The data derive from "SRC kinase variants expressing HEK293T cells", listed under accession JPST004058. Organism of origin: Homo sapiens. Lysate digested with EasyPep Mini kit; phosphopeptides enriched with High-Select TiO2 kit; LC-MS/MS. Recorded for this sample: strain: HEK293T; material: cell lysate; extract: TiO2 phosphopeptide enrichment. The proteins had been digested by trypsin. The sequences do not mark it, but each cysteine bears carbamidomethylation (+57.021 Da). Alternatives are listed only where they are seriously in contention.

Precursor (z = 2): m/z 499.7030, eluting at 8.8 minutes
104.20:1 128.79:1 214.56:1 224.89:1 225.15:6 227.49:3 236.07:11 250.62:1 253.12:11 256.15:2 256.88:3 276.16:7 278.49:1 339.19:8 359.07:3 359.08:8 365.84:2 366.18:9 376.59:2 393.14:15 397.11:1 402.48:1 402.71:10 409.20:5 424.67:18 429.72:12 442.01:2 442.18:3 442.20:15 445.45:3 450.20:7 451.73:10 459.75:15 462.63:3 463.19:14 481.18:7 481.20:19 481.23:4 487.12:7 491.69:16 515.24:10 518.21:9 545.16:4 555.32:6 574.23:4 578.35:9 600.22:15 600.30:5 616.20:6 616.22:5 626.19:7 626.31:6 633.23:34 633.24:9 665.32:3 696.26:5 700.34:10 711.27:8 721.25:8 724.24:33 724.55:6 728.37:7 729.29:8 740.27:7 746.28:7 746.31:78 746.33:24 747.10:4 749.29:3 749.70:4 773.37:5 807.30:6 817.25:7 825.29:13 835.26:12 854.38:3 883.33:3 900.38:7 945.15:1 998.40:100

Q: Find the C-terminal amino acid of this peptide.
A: K, that is, lysine.

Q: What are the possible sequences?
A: {"DHIDY(ph)QK": "99%"}

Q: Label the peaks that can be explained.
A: 366.18: b3; 442.18: y6^2; 463.19: b4-H2O; 481.20: b4; 487.12: int DY(ph)Q; 616.20: y4-NH3; 633.23: y4; 724.24: b5; 729.29: y5-NH3; 746.31: y5; 835.26: b6-NH3; 998.40: precursor

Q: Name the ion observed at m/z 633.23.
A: The ion y4 gives the peak at m/z 633.23; it corresponds to the last 4 residues (DYQK), charge 1+.

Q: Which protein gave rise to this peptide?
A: E3 SUMO-protein ligase ZNF451 (ZNF451, Q9Y4E5), residues 69 to 75.

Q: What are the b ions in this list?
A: b3, b4 and b5.